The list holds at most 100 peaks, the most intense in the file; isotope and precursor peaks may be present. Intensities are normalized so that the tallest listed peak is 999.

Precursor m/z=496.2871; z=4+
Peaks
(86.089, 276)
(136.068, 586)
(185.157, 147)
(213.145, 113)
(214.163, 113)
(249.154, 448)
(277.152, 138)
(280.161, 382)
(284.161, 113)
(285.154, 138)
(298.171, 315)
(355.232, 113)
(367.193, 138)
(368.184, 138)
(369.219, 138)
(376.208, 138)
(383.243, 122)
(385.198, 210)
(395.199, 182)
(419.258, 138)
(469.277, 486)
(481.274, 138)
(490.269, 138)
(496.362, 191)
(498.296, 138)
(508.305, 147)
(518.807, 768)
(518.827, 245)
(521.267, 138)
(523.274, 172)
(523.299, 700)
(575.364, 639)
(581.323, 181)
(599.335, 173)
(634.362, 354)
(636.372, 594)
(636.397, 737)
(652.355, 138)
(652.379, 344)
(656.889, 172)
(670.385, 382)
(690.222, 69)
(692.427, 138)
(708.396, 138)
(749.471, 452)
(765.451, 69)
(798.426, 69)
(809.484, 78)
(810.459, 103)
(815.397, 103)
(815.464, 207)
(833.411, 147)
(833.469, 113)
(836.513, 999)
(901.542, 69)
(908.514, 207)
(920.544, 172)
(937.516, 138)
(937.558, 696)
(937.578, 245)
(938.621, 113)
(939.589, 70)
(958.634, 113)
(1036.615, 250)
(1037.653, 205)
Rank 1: SPVTLTAYIVTSLLGYRK (0.99)
Calculated monoisotopic mass: 1981.1248 Da
Error: -2.8 ppm
Bonds covered: 11 of 17
Protein match: CD109 antigen (CD109, Q6YHK3)
Taxon: Homo sapiens
Measured neutral mass: 1981.119 Da
Stretches of unproven order: S1-V3, T4-L5, G15-K18
Assignments:
- b3+, 284.161
- b4-H2O+, 367.193
- y8++, 469.277
- b5+, 498.296
- y9++, 518.807
- y4+, 523.299
- y10++, 575.364
- b6-H2O+, 581.323
- b6+, 599.335
- y5+, 636.372
- b7-H2O+, 652.355
- y11++, 656.889
- b7+, 670.385
- y6+, 749.471
- y7+, 836.513
- y8+, 937.558
- y9+, 1036.615

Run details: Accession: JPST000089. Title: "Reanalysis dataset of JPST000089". Sample origin: Homo sapiens. Conditions of this sample: strain: TIG-120; material: dermal fibroblast cells. The digest was prepared with trypsin. For these measurements the instrument was TripleTOF 5600.